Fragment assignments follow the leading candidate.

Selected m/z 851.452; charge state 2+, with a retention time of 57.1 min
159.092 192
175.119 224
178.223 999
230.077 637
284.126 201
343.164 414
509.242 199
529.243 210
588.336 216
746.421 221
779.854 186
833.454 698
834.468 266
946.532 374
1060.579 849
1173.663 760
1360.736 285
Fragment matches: y1 (175.12) | y8 (746.42) | y9 (833.45) | y10 (946.53) | y11 (1060.58) | y12 (1173.66) | b2 (230.08) | b3 (343.16) | b4 (529.24) | immonium W (159.09)
Candidate: DNLWLNLSTGVIGSGR
Estimated probability: 0.99
Other contenders: none close
Modifications: none
Theoretical neutral mass: 1700.8846 Da
Explained intensity: 66%
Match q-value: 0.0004
From protein: Uncharacterized protein (I4F81_004837, A0ACC3BXF4)
Position in protein: 267-282
Neutral mass: 1700.889 Da
Stretches of unproven order: D1-N2, T9-G15

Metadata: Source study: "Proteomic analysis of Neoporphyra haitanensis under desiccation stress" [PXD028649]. Material from Pyropia haitanensis was analysed. The sample: material: thalli; treatment: desiccation to 5% relative water content. The proteins had been digested by trypsin. Spectra from Orbitrap Fusion Lumos, fragmentation method HCD.